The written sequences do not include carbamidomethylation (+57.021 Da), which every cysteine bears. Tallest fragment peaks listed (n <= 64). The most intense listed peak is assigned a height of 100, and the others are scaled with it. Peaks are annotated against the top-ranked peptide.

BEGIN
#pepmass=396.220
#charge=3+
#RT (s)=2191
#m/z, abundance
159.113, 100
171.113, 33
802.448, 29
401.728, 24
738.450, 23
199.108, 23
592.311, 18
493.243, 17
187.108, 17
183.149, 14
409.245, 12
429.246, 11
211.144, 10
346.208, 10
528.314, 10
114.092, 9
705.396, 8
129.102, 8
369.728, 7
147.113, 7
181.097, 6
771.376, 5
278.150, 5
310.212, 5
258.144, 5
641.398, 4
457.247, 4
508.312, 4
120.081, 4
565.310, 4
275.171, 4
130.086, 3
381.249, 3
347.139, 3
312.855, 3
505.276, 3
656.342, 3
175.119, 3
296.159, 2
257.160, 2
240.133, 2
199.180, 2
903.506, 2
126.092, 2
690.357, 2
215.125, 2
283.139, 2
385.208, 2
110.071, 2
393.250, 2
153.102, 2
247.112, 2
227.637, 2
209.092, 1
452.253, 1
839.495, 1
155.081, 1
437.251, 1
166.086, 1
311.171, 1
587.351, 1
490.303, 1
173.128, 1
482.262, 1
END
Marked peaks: y1 +K at 147.113, y2 +Q at 275.171, y3 +A at 346.208, y4 +M(+15.99) at 493.243, y5 +V at 592.311, y6 +L at 705.396, y7 +P at 802.448, y7++ at 401.728, y8++ +T at 452.253, b2 +SV at 187.108, b4 +PT at 385.208, b5 +P at 482.262, y1-H2O at 129.102, y1-NH3 at 130.086, y2-H2O at 257.160, y2-NH3 at 258.144, y4-CH4SO at 429.246, y5-CH4SO at 528.314, y6-CH4SO at 641.398, y7-CH4SO at 738.450, y7-CH4SO++ at 369.728, y8-CH4SO at 839.495, a2 at 159.113, internal-PT-CO at 171.113, internal-PT-H2O at 181.097, internal-PL-CO at 183.149, internal-PT at 199.108, internal-PL at 211.144, internal-VM(+15.99) at 247.112, internal-PTP-H2O at 278.150, internal-PTP at 296.159, internal-PLV at 310.212, internal-M(+15.99)AQ at 347.139, internal-PTPL at 409.245, internal-PLVM(+15.99) at 457.247, internal-PTPLV at 508.312, internal-PLVM(+15.99)AQ at 656.342
Best match: SVPTPLVM(+15.99)AQK 99%
Mods: oxidation on M8; From protein: Proline and serine-rich protein 2 (PROSER2, Q86WR7); Precursor neutral mass: 1185.638 Da; Order taken from the database: S1-V2

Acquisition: The sample is from Homo sapiens. The digest was prepared with trypsin. Fragmentation used: HCD.